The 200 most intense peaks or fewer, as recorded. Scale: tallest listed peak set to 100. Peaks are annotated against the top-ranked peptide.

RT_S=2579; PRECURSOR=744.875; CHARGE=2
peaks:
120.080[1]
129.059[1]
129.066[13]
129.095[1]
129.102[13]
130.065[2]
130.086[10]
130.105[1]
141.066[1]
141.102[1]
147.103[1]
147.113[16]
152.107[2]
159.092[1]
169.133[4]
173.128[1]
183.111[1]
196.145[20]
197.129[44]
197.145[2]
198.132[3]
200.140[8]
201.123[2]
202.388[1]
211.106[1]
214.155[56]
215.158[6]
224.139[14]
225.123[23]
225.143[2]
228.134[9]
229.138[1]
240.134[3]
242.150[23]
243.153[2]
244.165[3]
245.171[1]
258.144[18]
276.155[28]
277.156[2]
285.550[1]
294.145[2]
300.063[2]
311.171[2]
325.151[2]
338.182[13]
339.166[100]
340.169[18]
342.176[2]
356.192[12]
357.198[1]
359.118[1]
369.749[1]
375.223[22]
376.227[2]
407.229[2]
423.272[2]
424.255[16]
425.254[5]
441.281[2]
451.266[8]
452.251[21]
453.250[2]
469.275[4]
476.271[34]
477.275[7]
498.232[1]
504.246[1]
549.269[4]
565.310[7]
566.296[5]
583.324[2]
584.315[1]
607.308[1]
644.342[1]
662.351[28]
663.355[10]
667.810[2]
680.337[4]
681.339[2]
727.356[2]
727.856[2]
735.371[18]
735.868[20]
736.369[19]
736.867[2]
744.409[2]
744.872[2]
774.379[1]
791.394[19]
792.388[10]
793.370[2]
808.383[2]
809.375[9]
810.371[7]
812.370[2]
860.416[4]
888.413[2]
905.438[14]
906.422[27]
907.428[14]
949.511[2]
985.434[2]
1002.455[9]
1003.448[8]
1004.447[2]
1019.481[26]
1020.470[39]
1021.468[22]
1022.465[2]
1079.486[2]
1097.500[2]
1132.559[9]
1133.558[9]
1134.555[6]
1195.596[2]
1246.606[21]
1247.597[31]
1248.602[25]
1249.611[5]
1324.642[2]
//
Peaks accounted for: 147.11 y1 +K | 276.16 y2 +E | 375.22 y3 +V | 476.27 y4 +T | 662.35 y5 +W | 791.39 y6 +E | 905.44 y7 +N | 1019.48 y8 +N | 1132.56 y9 +L | 1246.61 y10 +N | 242.15 b2 +QI | 356.19 b3 +N | 469.28 b4 +L | 583.32 b5 +N | 129.10 y1-H2O | 130.09 y1-NH3 | 258.14 y2-H2O | 644.34 y5-H2O | 888.41 y7-NH3 | 1002.46 y8-NH3 | 224.14 b2-H2O | 225.12 b2-NH3 | 338.18 b3-H2O | 339.17 b3-NH3 | 451.27 b4-H2O | 452.25 b4-NH3 | 565.31 b5-H2O | 566.30 b5-NH3 | 809.38 b7-NH3 | 214.16 a2 | 441.28 a4 | 735.37 prec-H2O++ | 735.87 prec-NH3++ | 173.13 int. TV-CO | 183.11 int. TV-H2O | 200.14 int. IN-CO | 201.12 int. TV | 228.13 int. IN | 342.18 int. NLN | 159.09 immonium W | 130.11 y1-H2O 13C | 215.16 a2 13C | 225.14 b2-H2O 13C | 229.14 int. IN 13C | 243.15 b2 13C | 277.16 y2 13C | 340.17 b3-NH3 13C | 357.20 b3 13C | 376.23 y3 13C | 453.25 b4-NH3 13C | 477.28 y4 13C | 663.36 y5 13C | 736.37 prec-NH3++ 13C | 736.87 prec-NH3++ 13C2 | 810.37 b7-NH3 13C | 1133.56 y9 13C | 1134.56 y9 13C2
Candidate peptides: {"QINLNNEWTVEK via the M+1 peak": "90%"}
Formula: C65H102N18O22
Theoretical neutral mass: 1486.7416 Da
Share of listed intensity explained: 66%
Cleavages seen: 10 of 11
Taxon: Homo sapiens

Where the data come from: Source organism: Homo sapiens. Enzymatic digestion was performed using trypsin. Method used for fragmentation: HCD.